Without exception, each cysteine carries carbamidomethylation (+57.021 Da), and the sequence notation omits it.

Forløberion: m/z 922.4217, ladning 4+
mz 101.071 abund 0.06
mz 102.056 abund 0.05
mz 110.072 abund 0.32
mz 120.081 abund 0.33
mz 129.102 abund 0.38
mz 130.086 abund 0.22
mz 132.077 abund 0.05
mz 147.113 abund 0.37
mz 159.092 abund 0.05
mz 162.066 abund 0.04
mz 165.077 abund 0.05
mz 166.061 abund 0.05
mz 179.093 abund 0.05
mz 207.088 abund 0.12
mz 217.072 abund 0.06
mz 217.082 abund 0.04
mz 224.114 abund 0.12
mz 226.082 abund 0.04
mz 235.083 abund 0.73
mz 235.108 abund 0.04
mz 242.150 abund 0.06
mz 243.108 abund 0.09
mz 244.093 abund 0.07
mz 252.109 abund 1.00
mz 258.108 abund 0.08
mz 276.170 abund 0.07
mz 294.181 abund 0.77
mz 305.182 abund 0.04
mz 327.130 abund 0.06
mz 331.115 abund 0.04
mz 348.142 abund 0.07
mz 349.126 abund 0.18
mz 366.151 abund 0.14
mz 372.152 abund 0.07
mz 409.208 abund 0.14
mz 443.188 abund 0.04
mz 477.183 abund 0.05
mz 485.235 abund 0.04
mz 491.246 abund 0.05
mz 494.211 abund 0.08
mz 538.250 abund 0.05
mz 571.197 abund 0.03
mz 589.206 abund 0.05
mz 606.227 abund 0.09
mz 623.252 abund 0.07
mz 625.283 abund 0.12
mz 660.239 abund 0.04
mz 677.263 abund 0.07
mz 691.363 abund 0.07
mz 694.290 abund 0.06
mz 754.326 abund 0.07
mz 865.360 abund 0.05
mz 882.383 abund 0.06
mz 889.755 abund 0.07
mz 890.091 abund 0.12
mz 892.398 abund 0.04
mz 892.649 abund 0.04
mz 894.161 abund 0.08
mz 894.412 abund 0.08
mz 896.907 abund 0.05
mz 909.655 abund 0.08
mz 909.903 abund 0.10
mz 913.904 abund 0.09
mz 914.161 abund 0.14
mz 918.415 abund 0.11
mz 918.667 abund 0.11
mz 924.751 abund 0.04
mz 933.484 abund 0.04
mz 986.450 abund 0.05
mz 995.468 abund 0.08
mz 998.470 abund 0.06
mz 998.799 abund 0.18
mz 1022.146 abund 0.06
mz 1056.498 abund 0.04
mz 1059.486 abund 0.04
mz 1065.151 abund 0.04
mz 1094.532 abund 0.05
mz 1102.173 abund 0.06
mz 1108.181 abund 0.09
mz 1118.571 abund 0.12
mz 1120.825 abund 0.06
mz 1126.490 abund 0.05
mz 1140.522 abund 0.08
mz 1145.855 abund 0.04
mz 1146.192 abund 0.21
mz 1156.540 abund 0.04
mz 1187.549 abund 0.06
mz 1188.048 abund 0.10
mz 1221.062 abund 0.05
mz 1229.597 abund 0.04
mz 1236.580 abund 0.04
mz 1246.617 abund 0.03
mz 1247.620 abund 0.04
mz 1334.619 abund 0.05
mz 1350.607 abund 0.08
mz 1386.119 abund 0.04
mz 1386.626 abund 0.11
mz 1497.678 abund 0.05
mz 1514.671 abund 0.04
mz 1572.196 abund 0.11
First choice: NHNQEAPNDQNQRCNLRSTWEVIQESEDFK
Est. probability: 0.99
Modifications: only the fixed ones | Molecular formula: C152H232N50O56S | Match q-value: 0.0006 | Protein match: Calcium-activated chloride channel regulator 1 (Clca1, Q9D7Z6) | Position in protein: 255-284 | Neutral mass: 3685.658 Da | Order not fixed by the main ion series: N1-H2, P7-D9, Q10-E21
Peak identities:
* 101.071 = immonium Q
* 102.056 = immonium E
* 110.072 = immonium H
* 120.081 = immonium F
* 129.102 = y1-H2O
* 130.086 = y1-NH3
* 147.113 = y1
* 159.092 = immonium W
* 217.082 = internal-ES
* 224.114 = a2
* 235.083 = b2-NH3
* 242.150 = internal-IQ
* 243.108 = internal-NQ
* 244.093 = internal-DQ
* 252.109 = b2
* 258.108 = internal-QE
* 276.170 = y2-H2O
* 294.181 = y2
* 327.130 = internal-PND
* 348.142 = b3-H2O
* 349.126 = b3-NH3
* 366.151 = b3
* 372.152 = internal-NQE
* 409.208 = y3
* 443.188 = internal-NQEA
* 477.183 = b4-NH3
* 494.211 = b4
* 538.250 = y4
* 606.227 = b5-NH3
* 623.252 = b5
* 625.283 = y5
* 677.263 = b6-NH3
* 694.290 = b6
* 754.326 = y6
* 865.360 = y7-NH3
* 882.383 = y7
* 889.755 = y21³⁺
* 890.091 = y21³⁺+i
* 995.468 = y8
* 998.470 = y24³⁺
* 998.799 = y24³⁺+i
* 1022.146 = y25³⁺
* 1065.151 = y26³⁺
* 1094.532 = y9
* 1145.855 = y28³⁺

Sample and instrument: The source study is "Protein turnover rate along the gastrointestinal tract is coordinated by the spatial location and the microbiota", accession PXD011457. Sample: Mus musculus. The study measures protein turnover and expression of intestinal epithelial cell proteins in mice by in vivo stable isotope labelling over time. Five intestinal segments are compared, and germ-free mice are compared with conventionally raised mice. Experimental condition: treatment: germ-free. Protease: trypsin. MS/MS fragmentation: HCD.